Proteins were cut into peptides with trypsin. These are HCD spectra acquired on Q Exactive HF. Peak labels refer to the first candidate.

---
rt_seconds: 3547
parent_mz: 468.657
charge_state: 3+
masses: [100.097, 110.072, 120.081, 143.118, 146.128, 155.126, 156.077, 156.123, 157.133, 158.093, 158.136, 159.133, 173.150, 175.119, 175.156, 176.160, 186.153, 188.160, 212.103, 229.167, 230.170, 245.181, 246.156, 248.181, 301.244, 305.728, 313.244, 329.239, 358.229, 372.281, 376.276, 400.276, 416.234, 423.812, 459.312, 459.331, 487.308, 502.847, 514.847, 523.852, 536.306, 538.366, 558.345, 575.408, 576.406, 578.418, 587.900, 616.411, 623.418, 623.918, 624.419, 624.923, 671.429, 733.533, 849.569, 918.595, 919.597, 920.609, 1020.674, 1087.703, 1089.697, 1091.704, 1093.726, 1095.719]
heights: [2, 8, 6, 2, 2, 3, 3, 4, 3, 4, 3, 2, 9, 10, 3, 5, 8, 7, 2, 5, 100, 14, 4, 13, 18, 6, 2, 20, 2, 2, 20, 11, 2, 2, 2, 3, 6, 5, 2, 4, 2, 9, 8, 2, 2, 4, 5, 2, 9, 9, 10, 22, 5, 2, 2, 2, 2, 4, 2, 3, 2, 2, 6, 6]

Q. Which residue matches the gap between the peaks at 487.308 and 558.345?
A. The gap equals 71.037 and corresponds to alanine (A), which has a residue mass of 71.037.

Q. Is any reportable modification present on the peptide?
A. Yes; a TMT 6/10/11-plex tag on the N-terminus, a TMT 6/10/11-plex tag on K6 and a TMT 6/10/11-plex tag on K7.

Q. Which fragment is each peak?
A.
376.28  y1 +K(tmt)
733.53  y2 +K(tmt)
423.81  y3++ +I
459.33  y4++ +A
502.85  y5++ +S
538.37  y6++ +A
329.24  b1 +(tmt)-V
400.28  b2 +A
487.31  b3 +S
558.35  b4 +A
671.43  b5 +I
514.85  b6++ +K(tmt)
301.24  a1
372.28  a2
459.31  a3
230.17  cleaved tag

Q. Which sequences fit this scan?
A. (tmt)-VASAIK(tmt)K(tmt) [0.99]

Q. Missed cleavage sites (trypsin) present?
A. missed=1; after K6.

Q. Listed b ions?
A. b1, b2, b3, b4, b5 and b6.